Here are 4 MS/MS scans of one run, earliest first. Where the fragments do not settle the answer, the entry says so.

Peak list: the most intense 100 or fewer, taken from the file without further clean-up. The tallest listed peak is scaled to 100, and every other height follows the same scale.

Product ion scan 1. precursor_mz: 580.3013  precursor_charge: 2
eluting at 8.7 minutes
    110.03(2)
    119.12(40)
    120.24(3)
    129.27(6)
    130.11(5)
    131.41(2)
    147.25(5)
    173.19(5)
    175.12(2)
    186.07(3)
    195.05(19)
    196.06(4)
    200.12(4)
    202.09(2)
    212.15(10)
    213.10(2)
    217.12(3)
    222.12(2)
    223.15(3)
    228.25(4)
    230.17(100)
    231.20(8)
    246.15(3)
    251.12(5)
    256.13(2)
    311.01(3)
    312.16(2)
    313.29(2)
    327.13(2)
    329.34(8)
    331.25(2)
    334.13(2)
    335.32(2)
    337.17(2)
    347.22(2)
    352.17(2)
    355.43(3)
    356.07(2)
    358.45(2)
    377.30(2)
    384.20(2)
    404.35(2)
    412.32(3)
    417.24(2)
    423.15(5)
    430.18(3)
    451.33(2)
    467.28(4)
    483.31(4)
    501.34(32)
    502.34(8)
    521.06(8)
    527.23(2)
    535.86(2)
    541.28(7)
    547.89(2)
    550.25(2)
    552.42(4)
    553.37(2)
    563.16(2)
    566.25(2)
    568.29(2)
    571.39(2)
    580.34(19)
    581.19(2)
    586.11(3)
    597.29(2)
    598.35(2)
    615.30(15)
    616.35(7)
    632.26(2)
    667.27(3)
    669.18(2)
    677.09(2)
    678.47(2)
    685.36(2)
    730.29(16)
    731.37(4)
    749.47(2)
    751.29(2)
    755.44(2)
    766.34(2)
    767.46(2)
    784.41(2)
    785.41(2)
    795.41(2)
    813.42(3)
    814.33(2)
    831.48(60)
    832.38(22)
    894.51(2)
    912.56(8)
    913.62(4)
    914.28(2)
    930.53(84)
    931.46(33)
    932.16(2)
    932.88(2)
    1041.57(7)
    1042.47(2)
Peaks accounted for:
- y1 +K, 147.25
- y2 +V, 246.15
- y3 +T, 347.22
- y5 +PG, 501.34
- y6 +N, 615.30
- y7 +N[Deamidated], 730.29
- y8 +T, 831.48
- y9 +V, 930.53
- b2 +TQ, 230.17
- b4 +VT, 430.18
- y2-H2O, 228.25
- y5-H2O, 483.31
- y6-H2O, 597.29
- y6-NH3, 598.35
- y9-H2O, 912.56
- y10-NH3, 1041.57
- b2-H2O, 212.15
- b4-H2O, 412.32
- y5 isotope, 502.34
- y6 isotope, 616.35
- y7 isotope, 731.37
- y8 isotope, 832.38
- y9-H2O isotope, 913.62
- y9 isotope, 931.46
- y10-NH3 isotope, 1042.47
Sequence: TQVTN[Deamidated]NPGTVK
Confidence: 85%
Runners-up: TQVTNN[Deamidated]PGTVK (10%)
Localization is not certain.

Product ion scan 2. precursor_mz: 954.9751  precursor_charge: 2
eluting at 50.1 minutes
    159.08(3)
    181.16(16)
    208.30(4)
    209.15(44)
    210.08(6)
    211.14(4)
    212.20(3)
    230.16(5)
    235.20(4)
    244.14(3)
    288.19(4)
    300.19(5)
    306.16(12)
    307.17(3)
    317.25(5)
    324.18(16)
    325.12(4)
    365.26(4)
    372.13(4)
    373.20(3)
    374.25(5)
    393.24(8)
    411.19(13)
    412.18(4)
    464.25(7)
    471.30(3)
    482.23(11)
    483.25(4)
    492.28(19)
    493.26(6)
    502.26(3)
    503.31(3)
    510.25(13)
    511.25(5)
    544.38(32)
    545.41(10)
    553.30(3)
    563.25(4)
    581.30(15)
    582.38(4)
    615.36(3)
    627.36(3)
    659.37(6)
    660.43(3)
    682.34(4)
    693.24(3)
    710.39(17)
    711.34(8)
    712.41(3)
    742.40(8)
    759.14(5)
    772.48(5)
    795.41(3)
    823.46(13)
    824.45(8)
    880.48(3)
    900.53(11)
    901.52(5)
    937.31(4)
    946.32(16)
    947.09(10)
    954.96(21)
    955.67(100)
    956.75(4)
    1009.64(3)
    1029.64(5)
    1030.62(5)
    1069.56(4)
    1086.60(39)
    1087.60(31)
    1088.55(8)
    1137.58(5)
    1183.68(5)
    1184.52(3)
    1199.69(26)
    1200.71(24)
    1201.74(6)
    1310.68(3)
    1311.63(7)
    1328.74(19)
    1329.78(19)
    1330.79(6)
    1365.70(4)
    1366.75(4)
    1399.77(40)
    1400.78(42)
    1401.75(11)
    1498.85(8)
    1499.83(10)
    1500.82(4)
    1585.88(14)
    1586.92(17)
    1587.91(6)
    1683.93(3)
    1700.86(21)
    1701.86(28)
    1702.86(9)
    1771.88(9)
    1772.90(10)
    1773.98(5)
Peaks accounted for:
- y2 +QR[Methyl], 317.25
- y4 +NL, 544.38
- y5 +D, 659.37
- y6 +I, 772.48
- y7 +Q, 900.53
- y8 +E, 1029.64
- y9 +G, 1086.60
- y10 +L, 1199.69
- y11 +E, 1328.74
- y12 +A, 1399.77
- y13 +V, 1498.85
- y14 +S, 1585.88
- y15 +D, 1700.86
- y16 +A, 1771.88
- b2 +HA, 209.15
- b3 +D, 324.18
- b4 +S, 411.19
- b5 +V, 510.25
- b6 +A, 581.30
- b7 +E, 710.39
- b8 +L, 823.46
- b9 +G, 880.48
- b10 +E, 1009.64
- b11 +Q, 1137.58
- b13 +ID, 1365.70
- y2-NH3, 300.19
- y9-NH3, 1069.56
- y11-H2O, 1310.68
- y15-NH3, 1683.93
- b3-H2O, 306.16
- b4-H2O, 393.24
- b5-H2O, 492.28
- b6-H2O, 563.25
- b7-NH3, 693.24
- a2, 181.16
- a5, 482.23
- a6, 553.30
- a7, 682.34
- a8, 795.41
- parent-H2O^2, 946.32
- b4 isotope, 412.18
- b5 isotope, 511.25
- y4 isotope, 545.41
- b6 isotope, 582.38
- b7 isotope, 711.34
- b8 isotope, 824.45
- y7 isotope, 901.52
- y9 isotope, 1087.60
- y10 isotope, 1200.71
- y11 isotope, 1329.78
- y12 isotope, 1400.78
- y13 isotope, 1499.83
- y14 isotope, 1586.92
- y16 isotope, 1772.90
Sequence: HADSVAELGEQIDNLQR[Methyl]
Confidence: 90%

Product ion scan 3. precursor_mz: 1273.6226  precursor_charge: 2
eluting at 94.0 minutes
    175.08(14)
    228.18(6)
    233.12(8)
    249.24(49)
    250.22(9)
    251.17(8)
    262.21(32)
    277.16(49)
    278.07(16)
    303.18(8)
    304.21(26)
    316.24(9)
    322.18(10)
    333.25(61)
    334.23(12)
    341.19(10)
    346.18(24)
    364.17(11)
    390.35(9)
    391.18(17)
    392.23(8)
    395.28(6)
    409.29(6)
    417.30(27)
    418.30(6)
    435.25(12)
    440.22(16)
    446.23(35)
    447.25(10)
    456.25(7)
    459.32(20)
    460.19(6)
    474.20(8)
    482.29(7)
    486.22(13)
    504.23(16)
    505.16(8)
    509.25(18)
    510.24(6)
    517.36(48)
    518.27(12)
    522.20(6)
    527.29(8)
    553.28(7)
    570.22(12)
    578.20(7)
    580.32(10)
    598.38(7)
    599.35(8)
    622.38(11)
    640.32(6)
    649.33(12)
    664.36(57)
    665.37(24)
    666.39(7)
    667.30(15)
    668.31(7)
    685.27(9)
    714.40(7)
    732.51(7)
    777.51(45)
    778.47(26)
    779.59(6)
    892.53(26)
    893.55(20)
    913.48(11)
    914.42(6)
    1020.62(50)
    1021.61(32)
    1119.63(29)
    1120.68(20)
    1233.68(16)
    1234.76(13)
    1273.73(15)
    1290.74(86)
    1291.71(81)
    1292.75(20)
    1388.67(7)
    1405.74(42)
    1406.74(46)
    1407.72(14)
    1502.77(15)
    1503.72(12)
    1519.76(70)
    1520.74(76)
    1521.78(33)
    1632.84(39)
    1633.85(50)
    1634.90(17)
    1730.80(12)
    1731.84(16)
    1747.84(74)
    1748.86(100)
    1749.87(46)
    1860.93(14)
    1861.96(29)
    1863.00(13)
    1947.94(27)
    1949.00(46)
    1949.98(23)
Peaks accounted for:
- y1 +R, 175.08
- y2 +S, 262.21
- y3 +A, 333.25
- y4 +L, 446.23
- y5 +A, 517.36
- y6 +F, 664.36
- y7 +I, 777.51
- y8 +D, 892.53
- y9 +Q, 1020.62
- y10 +V, 1119.63
- y11 +N, 1233.68
- y12 +G, 1290.74
- y13 +D, 1405.74
- y14 +N[Deamidated], 1520.74
- y15 +L, 1633.85
- y16 +D, 1748.86
- y17 +I, 1861.96
- y18 +S, 1949.00
- b2 +YL, 277.16
- b3 +Y, 440.22
- b4 +S, 527.29
- b5 +A, 598.38
- b6 +S, 685.27
- b8 +ID, 913.48
- y3-NH3, 316.24
- y13-NH3, 1388.67
- y14-H2O, 1502.77
- y16-H2O, 1730.80
- y16-NH3, 1731.84
- b4-H2O, 509.25
- b5-H2O, 580.32
- b6-H2O, 667.30
- a2, 249.24
- y4 isotope, 447.25
- y5 isotope, 518.27
- y6 isotope, 665.37
- y7 isotope, 778.47
- b8 isotope, 914.42
- y9 isotope, 1021.61
- y10 isotope, 1120.68
- y11 isotope, 1234.76
- y12 isotope, 1291.71
- y13 isotope, 1406.74
- y14 isotope, 1521.78
- y15 isotope, 1634.90
- y16 isotope, 1749.87
- y17 isotope, 1863.00
- y18 isotope, 1949.98
Sequence: YLYSASIDLN[Deamidated]DGNVQDIFALASR
Confidence: 70%
Runners-up: YLYSASIDLNDGN[Deamidated]VQDIFALASR (25%)
Localization is not certain.

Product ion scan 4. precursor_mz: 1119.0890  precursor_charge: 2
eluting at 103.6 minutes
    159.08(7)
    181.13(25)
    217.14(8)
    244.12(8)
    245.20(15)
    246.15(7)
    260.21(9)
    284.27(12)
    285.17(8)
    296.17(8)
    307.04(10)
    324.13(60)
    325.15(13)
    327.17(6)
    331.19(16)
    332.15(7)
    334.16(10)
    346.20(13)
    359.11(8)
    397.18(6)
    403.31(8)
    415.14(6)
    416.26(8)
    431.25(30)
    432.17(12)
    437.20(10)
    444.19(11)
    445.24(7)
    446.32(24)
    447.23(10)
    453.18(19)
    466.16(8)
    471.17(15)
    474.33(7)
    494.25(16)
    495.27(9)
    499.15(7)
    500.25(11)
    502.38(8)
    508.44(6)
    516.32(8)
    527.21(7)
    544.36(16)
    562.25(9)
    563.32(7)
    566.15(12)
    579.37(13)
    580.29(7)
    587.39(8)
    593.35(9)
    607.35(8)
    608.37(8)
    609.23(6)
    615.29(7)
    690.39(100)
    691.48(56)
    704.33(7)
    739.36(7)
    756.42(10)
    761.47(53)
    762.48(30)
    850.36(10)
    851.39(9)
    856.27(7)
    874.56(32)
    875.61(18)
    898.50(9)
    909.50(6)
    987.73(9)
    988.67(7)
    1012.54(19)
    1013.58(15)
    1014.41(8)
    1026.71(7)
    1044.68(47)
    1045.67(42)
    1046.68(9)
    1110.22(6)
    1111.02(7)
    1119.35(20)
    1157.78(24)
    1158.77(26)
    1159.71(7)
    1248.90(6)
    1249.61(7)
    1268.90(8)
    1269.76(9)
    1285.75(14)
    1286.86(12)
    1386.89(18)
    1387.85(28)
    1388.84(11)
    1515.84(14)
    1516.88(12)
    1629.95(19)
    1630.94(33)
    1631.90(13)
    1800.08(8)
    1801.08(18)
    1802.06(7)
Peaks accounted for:
- y2 +LK, 260.21
- y3 +W, 446.32
- y4 +F, 593.35
- y5 +P, 690.39
- y6 +A, 761.47
- y7 +I, 874.56
- y8 +I, 987.73
- y9 +G, 1044.68
- y10 +L, 1157.78
- y11 +Q, 1285.75
- y12 +T, 1386.89
- y13 +E, 1515.84
- y14 +N[Deamidated], 1630.94
- y16 +GL, 1801.08
- b2 +YC[Carbamidomethyl], 324.13
- b3 +I, 437.20
- b4 +G, 494.25
- b5 +L, 607.35
- b7 +N[Deamidated]E, 851.39
- y9-H2O, 1026.71
- b6-H2O, 704.33
- a2, 296.17
- a4, 466.16
- a5 or y10^2, 579.37
- parent-H2O^2, 1110.22
- immonium W, 159.08
- y3 isotope, 447.23
- y5 isotope, 691.48
- y6 isotope, 762.48
- y7 isotope, 875.61
- y8 isotope, 988.67
- y11 isotope, 1286.86
- y13 isotope, 1516.88
- y14 isotope, 1631.90
- y16 isotope, 1802.06
Sequence: YC[Carbamidomethyl]IGLN[Deamidated]ETQLGIIAPFWLK
Confidence: 50%
Runners-up: YC[Carbamidomethyl]IGLNETQ[Deamidated]LGIIAPFWLK (35%); YC[Carbamidomethyl]IGLNETQLGIIAPFWLK as its M+1 isotope (10%)

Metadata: Sample origin: Homo sapiens. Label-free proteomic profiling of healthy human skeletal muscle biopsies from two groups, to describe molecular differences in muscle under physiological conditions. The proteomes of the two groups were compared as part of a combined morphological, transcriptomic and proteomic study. Sample conditions: material: skeletal muscle biopsy; clinical group: healthy (no neuromuscular disorder); extract: whole tissue protein lysate, tryptic digest. The protease used was trypsin. The mass spectrometer used was Orbitrap Fusion Lumos, with HCD as the fragmentation method. MS2 resolution: low (0.5 m/z tolerance).